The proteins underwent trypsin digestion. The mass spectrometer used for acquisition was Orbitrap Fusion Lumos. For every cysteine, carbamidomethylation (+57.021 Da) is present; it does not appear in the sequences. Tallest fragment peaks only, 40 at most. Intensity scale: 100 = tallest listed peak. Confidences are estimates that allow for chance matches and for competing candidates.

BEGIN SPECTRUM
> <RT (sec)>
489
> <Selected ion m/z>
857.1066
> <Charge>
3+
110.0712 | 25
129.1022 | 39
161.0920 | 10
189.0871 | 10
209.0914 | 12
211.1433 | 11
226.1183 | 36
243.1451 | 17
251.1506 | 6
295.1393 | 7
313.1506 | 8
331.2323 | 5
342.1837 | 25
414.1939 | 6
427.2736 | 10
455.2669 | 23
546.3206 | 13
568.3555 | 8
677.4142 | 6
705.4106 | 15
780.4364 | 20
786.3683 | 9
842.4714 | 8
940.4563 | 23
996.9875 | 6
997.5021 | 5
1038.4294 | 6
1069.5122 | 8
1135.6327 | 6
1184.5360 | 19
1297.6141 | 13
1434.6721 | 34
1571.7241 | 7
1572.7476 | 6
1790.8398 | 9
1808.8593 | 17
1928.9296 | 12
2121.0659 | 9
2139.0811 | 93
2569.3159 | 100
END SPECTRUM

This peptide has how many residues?
The peptide is 22 residues long.

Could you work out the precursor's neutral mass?
In daltons, 2568.298, from (m/z − 1.00728) × 3.

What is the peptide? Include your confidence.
{"TSNKPLMIIHHLDECPHSQALK": "near certain, 99%"}

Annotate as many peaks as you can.
110.07 immonium H, 129.10 y1-H2O, 161.09 a2, 189.09 b2, 211.14 internal PL, 243.15 internal NK, 251.15 internal IH, 331.23 y3, 342.18 internal PLM, 414.19 b4-NH3, 455.27 internal PLMI, 546.32 y5, 705.41 internal PLMIIH, 780.44 y7, 786.37 y13²⁺, 940.46 y8, 1069.51 y9, 1135.63 b10, 1184.54 y10, 1297.61 y11, 1434.67 y12, 1571.72 y13, 1928.93 y16, 2121.07 y18-H2O, 2139.08 y18

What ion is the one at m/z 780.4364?
The signal at m/z 780.4364 corresponds to y7, namely the last 7 residues (PHSQALK), charge 1+.